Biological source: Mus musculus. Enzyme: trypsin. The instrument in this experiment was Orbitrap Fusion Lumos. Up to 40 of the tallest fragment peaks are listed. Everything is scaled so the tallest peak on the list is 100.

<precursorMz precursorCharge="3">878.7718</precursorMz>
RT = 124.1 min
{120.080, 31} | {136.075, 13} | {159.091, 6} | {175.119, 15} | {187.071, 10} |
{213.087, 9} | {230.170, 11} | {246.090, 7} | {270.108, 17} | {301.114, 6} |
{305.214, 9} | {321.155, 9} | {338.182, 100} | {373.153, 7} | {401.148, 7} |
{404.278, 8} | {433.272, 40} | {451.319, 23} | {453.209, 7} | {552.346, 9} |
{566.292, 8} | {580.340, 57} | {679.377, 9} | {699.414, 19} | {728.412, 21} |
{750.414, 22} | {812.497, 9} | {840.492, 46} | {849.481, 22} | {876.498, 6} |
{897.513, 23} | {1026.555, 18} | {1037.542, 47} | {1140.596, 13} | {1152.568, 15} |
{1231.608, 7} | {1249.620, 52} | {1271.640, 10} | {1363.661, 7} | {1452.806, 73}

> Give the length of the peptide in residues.
A total of 20 residues.

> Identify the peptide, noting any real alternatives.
{"(+304.21)-QFFIGENMNPDGMVALLDYR": "firm"}

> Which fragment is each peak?
120.080 -> imm(F), 136.075 -> imm(Y), 175.119 -> y1, 187.071 -> GE internal, 213.087 -> PD internal, 246.090 -> NM internal, 270.108 -> PDG internal, 301.114 -> GEN internal, 305.214 -> intact tag, 321.155 -> y2-NH3, 338.182 -> y2, 401.148 -> PDGM internal, 433.272 -> b1, 453.209 -> y3, 552.346 -> a2, 566.292 -> y4, 580.340 -> b2, 679.377 -> y5, 699.414 -> a3, 750.414 -> y6, 812.497 -> a4, 840.492 -> b4, 849.481 -> y7, 897.513 -> b5, 1026.555 -> b6, 1037.542 -> y9, 1140.596 -> b7, 1152.568 -> y10, 1231.608 -> y11-H2O, 1249.620 -> y11, 1271.640 -> b8, 1363.661 -> y12

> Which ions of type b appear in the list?
b1, b2, b4, b5, b6, b7 and b8.

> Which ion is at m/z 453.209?
m/z 453.209 = y3; the last 3 residues (DYR), charge 1+.

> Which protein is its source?
Translationally-controlled tumor protein (Tpt1, P63028), residues 133 to 152.

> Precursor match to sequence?
Calculated m/z: 878.7720; error: -0.3 ppm.